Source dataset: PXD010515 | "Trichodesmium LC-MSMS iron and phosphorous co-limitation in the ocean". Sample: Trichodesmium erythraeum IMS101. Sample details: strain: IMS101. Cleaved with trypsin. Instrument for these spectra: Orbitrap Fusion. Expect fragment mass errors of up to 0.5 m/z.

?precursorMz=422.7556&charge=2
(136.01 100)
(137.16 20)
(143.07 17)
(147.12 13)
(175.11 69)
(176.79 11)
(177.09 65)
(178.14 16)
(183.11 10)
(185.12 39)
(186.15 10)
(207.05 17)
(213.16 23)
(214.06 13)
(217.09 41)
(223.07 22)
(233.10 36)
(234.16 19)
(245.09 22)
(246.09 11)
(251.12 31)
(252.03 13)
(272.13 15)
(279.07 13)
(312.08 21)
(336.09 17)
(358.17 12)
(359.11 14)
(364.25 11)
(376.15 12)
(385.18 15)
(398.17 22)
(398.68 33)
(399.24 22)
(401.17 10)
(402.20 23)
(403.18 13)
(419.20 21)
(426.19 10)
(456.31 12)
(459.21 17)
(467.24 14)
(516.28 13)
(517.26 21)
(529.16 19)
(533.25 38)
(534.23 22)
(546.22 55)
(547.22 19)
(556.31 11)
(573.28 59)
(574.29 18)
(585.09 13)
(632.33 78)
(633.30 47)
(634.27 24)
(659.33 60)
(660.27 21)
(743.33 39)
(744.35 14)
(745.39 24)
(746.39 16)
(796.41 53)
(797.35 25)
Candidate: VLVNPFR (confidence 98%)
Molecular formula: C40H65N11O9; Precursor mass error: -0.0 ppm; Intensity explained: 23%; Backbone bonds with an ion: 5 of 6; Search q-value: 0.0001; Species: Trichodesmium erythraeum
Fragment assignments: 175.11 = y1; 185.12 = a2; 213.16 = b2; 312.08 = b3; 401.17 = y3-18; 402.20 = y3-17; 419.20 = y3; 426.19 = b4; 516.28 = y4-17; 533.25 = y4; 632.33 = y5; 745.39 = y6